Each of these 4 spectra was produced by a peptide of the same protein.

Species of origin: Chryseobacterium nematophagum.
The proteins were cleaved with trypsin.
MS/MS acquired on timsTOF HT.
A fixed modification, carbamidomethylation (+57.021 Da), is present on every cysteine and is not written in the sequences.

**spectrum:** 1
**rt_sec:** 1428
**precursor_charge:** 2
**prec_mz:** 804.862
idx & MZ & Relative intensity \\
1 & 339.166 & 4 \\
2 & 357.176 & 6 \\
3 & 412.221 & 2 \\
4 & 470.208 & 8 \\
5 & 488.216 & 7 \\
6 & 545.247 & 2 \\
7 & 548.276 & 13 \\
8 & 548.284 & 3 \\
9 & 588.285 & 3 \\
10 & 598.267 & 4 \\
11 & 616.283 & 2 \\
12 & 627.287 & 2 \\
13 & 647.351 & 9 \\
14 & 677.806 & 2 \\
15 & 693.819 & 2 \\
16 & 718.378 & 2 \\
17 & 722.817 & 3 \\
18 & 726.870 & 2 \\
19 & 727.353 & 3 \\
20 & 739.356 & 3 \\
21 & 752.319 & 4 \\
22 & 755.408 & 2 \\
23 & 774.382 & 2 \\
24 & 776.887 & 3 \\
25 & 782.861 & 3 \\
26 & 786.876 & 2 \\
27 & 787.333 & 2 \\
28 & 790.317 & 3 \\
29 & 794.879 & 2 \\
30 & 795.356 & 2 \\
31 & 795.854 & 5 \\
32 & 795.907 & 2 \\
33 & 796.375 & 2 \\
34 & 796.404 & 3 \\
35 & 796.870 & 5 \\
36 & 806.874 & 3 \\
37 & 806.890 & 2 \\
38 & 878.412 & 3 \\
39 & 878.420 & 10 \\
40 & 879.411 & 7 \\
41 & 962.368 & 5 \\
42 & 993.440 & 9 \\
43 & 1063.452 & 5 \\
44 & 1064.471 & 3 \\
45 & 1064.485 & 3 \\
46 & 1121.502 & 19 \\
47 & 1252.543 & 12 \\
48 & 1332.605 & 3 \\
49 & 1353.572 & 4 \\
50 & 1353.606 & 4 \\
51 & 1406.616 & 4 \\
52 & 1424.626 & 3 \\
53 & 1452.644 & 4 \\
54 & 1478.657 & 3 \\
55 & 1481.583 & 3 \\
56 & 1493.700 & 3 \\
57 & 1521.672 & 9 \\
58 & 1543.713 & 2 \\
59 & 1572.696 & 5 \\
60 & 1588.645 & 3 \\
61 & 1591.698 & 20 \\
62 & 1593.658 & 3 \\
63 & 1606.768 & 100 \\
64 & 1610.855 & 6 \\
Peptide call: SPATMGADCAVGTSQR [0.99]
What each peak is: 339.166 b4-H2O+ | 357.176 b4+ | 470.208 b5-H2O+ | 488.216 b5+ | 545.247 b6+ | 548.276 y5+ | 598.267 b7-H2O+ | 616.283 b7+ | 647.351 y6+ | 718.378 y7+ | 795.854 parent-H2O++ | 878.412 y8+ | 962.368 b10+ | 993.440 y9+ | 1064.485 y10+ | 1121.502 y11+ | 1252.543 y12+ | 1353.572 y13+ | 1406.616 y14-H2O+ | 1424.626 y14+ | 1521.672 y15+

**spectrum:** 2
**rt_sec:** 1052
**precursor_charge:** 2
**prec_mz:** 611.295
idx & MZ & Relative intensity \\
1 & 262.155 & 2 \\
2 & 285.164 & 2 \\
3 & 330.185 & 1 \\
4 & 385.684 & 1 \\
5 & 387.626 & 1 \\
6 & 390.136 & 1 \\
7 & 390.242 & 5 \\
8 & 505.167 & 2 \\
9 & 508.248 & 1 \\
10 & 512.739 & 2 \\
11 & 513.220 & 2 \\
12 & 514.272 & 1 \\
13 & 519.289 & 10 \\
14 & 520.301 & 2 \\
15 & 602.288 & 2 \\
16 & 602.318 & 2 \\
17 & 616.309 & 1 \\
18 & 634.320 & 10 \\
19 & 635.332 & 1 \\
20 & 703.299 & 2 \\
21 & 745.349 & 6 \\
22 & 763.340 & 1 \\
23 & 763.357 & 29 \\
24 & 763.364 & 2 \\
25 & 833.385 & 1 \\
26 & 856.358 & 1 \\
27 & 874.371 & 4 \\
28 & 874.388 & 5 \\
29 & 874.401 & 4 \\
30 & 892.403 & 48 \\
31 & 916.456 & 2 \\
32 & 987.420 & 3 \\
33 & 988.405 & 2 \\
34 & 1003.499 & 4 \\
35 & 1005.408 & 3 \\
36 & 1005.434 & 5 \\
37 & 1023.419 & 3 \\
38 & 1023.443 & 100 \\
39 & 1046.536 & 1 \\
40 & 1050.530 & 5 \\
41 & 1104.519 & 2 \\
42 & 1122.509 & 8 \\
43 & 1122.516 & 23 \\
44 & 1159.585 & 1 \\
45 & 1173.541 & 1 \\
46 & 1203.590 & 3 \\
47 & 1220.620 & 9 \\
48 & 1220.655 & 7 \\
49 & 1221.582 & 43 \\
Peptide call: VVMEEDEKSR [0.99]
What each peak is: 262.155 y2+ | 330.185 b3+ | 390.136 int(MEE) | 390.242 y3+ | 519.289 y4+ | 602.288 parent-H2O++ | 616.309 y5-H2O+ | 634.320 y5+ | 703.299 b6+ | 745.349 y6-H2O+ | 763.357 y6+ | 874.388 y7-H2O+ | 892.403 y7+ | 1005.434 y8-H2O+ | 1023.443 y8+ | 1122.509 y9+ | 1221.582 parent+

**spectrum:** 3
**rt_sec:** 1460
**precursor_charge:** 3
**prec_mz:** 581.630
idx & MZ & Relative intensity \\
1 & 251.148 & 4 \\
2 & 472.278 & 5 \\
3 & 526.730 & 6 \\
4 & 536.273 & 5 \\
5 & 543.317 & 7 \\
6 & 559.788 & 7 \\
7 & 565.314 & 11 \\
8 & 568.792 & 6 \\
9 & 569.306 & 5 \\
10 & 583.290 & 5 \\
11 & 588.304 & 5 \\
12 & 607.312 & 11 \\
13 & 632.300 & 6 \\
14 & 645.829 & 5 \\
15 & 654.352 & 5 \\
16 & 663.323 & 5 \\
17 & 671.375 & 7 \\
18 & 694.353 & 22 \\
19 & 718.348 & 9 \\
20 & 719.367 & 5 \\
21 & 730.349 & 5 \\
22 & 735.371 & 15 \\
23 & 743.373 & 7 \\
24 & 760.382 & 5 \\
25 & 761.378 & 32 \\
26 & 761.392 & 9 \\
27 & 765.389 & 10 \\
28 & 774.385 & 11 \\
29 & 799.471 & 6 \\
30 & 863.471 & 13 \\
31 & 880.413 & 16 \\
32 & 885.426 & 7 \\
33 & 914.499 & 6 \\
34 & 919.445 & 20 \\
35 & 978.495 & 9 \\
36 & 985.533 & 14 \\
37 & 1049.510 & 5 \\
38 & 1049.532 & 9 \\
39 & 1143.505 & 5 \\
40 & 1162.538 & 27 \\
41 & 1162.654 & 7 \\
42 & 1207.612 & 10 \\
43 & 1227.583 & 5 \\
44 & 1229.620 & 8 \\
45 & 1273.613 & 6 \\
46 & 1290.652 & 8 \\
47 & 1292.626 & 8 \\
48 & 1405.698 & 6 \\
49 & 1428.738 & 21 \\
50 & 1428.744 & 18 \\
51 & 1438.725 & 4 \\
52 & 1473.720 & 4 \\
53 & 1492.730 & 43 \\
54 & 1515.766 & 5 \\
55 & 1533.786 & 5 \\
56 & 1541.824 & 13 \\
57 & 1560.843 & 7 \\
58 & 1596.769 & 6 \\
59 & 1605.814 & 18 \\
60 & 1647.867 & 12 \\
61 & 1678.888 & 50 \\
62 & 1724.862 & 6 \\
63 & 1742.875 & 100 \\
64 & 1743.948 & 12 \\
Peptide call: HISINEADKQAM(ox)LEK [0.99]
What each peak is: 251.148 b2+ | 472.278 y4-CH4SO+ | 536.273 y4+ | 543.317 y5-CH4SO+ | 559.788 b10-H2O++ | 565.314 b5+ | 568.792 b10++ | 607.312 y5+ | 671.375 y6-CH4SO+ | 694.353 b6+ | 718.348 y6-NH3+ | 735.371 y6+ | 765.389 b7+ | 799.471 y7-CH4SO+ | 863.471 y7+ | 880.413 b8+ | 914.499 y8-CH4SO+ | 978.495 y8+ | 985.533 y9-CH4SO+ | 1049.532 y9+ | 1207.612 b11+ | 1290.652 b12-CH4SO+ | 1292.626 y11+ | 1405.698 y12+ | 1428.738 y13-CH4SO+ | 1492.730 y13+ | 1541.824 y14-CH4SO+ | 1596.769 b14+ | 1605.814 y14+ | 1742.875 parent+

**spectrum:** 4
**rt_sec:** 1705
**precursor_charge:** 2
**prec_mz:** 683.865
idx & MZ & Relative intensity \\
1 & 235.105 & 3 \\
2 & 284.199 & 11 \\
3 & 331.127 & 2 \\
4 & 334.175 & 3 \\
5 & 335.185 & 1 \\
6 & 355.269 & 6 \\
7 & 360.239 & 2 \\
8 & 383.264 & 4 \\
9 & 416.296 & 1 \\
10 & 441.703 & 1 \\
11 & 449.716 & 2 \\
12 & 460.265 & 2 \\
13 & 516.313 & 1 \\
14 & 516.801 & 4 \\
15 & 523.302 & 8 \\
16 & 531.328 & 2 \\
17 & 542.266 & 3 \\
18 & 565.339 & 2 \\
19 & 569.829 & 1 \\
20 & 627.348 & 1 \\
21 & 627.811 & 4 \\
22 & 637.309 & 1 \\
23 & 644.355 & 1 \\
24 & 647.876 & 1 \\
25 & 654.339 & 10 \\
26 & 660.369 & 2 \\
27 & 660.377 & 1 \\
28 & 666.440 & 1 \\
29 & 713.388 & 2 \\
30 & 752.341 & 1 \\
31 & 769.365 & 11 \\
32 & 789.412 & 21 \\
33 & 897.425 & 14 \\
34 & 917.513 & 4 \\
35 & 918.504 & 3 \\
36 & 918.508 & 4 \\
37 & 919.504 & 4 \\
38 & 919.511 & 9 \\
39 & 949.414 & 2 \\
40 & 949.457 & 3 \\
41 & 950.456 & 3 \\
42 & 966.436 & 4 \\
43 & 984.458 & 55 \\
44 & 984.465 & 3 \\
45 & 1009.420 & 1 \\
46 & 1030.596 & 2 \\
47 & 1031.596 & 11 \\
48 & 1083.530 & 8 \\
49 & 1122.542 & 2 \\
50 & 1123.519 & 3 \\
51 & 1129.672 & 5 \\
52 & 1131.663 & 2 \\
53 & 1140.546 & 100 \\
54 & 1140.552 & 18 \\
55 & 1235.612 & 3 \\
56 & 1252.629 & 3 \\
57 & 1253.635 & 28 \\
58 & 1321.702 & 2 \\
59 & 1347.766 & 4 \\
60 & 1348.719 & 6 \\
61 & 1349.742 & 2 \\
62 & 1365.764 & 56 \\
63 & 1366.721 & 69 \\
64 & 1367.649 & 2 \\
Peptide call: IIGVSQDMYGKR [0.99]
What each peak is: 284.199 b3+ | 331.127 int(SQD) | 355.269 a4+ | 360.239 y3+ | 383.264 b4+ | 523.302 y4+ | 542.266 y9++ | 637.309 y5-NH3+ | 654.339 y5+ | 713.388 b7+ | 752.341 y6-NH3+ | 769.365 y6+ | 897.425 y7+ | 966.436 y8-H2O+ | 984.458 y8+ | 1083.530 y9+ | 1122.542 y10-H2O+ | 1123.519 y10-NH3+ | 1140.546 y10+ | 1235.612 y11-H2O+ | 1253.635 y11+ | 1366.721 parent+

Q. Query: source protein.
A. glycine dehydrogenase (aminomethyl-transferring) (gcvP, A0A3M7TGG4).

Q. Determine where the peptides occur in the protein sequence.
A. HISINEADKQAMLEK (10-24), SPATMGADCAVGTSQR (253-268), IIGVSQDMYGKR (297-308), VVMEEDEKSR (389-398).

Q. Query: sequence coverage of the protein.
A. Coverage 6% (53/952 residues).